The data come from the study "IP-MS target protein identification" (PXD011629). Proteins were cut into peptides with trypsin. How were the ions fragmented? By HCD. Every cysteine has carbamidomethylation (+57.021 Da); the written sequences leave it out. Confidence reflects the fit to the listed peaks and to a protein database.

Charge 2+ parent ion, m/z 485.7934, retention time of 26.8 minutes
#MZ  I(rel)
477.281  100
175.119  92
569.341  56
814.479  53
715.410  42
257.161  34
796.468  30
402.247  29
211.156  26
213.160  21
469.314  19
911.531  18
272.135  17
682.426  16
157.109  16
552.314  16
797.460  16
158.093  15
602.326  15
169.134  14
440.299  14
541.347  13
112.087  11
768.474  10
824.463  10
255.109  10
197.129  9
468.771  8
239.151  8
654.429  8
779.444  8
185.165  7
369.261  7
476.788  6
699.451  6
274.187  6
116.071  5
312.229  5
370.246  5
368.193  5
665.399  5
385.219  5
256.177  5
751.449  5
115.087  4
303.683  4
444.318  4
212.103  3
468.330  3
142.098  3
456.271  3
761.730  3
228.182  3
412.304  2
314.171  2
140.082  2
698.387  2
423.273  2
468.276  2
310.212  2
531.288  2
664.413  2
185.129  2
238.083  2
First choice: RVLAELNR
P(correct): 99%
Formula: C41H75N15O12; Theoretical neutral mass: 969.5720 Da; Mass error: +0.3 ppm; Matched intensity: 75%; Backbone bonds with an ion: 7 of 7; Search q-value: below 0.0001; Precursor neutral mass: 969.572 Da
Annotated peaks: 112.087 [imm(R-NH3)] | 157.109 [y1-H2O] | 158.093 [y1-NH3] | 175.119 [y1] | 185.129 [LA internal] | 185.165 [VL-CO internal] | 213.160 [VL internal] | 228.182 [a2] | 239.151 [b2-NH3] | 256.177 [b2] | 272.135 [y2-NH3] | 314.171 [LAE internal] | 369.261 [b3] | 385.219 [y3-NH3] | 402.247 [y3] | 412.304 [a4] | 423.273 [b4-NH3] | 440.299 [b4] | 476.788 [precursor-H2O++] | 477.281 [precursor-NH3++] | 531.288 [y4] | 541.347 [a5] | 552.314 [b5-NH3] | 569.341 [b5] | 602.326 [y5] | 654.429 [a6] | 664.413 [b6-H2O] | 665.399 [b6-NH3] | 682.426 [b6] | 698.387 [y6-NH3] | 715.410 [y6] | 768.474 [a7] | 779.444 [b7-NH3] | 796.468 [b7] | 797.460 [y7-NH3] | 814.479 [y7]